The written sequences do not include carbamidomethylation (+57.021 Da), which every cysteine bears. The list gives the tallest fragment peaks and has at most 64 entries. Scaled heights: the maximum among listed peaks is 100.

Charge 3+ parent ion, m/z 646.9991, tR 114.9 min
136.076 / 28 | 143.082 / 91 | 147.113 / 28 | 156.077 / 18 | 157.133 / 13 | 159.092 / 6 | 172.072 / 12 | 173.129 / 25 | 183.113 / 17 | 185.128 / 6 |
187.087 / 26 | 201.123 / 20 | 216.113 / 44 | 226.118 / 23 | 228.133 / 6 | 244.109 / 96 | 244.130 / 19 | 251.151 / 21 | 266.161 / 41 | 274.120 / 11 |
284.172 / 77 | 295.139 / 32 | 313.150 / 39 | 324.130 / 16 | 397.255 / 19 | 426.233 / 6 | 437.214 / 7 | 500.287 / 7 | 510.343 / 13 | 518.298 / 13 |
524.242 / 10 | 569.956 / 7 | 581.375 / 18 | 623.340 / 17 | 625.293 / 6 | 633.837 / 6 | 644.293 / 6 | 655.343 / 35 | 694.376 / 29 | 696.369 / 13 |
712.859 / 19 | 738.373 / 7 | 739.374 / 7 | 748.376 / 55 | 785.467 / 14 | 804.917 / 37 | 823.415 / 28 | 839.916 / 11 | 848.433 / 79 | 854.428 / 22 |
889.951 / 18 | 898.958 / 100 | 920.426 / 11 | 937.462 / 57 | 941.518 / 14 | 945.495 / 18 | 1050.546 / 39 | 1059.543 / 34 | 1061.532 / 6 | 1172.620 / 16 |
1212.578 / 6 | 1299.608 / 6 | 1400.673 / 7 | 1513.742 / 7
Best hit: (+43.01)-VTSIADHLNCGFALIHK
Confidence: good
Modifications: carbamylation on the N-terminus
Monoisotopic mass: 1937.9782 Da
Mass error: -1.4 ppm
Cleavages seen: 15 of 16
Source protein: ribose-phosphate diphosphokinase (NEMVEDRAFT_v1g180130, A7RNC7)
What each peak is:
* 147.113 = y1 +K
* 284.172 = y2 +H
* 397.255 = y3 +I
* 510.343 = y4 +L
* 581.375 = y5 +A
* 785.467 = y7 +GF
* 945.495 = y8 +C
* 1059.543 = y9 +N
* 1172.620 = y10 +L
* 655.343 = y11^2+ +H
* 712.859 = y12^2+ +D
* 748.376 = y13^2+ +A
* 804.917 = y14^2+ +I
* 848.433 = y15^2+ +S
* 898.958 = y16^2+ +T
* 143.082 = b1 +(+43.01)-V
* 244.130 = b2 +T
* 266.161 = y2-H2O
* 739.374 = y13-H2O^2+
* 839.916 = y15-NH3^2+
* 889.951 = y16-H2O^2+
* 226.118 = b2-H2O
* 313.150 = b3-H2O
* 426.233 = b4-H2O
* 157.133 = internal IA-CO
* 173.129 = internal SI-CO
* 183.113 = internal SI-H2O
* 185.128 = internal IA
* 201.123 = internal SI
* 228.133 = internal LN
* 251.151 = internal HL
* 324.130 = internal ADH
* 437.214 = internal IADH

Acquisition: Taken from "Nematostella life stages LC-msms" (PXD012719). Source species: Nematostella vectensis. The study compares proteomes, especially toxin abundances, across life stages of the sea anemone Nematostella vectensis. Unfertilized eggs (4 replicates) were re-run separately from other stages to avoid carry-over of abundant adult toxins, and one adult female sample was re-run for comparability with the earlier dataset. The digestion used trypsin. Run on Q Exactive, fragmented with HCD.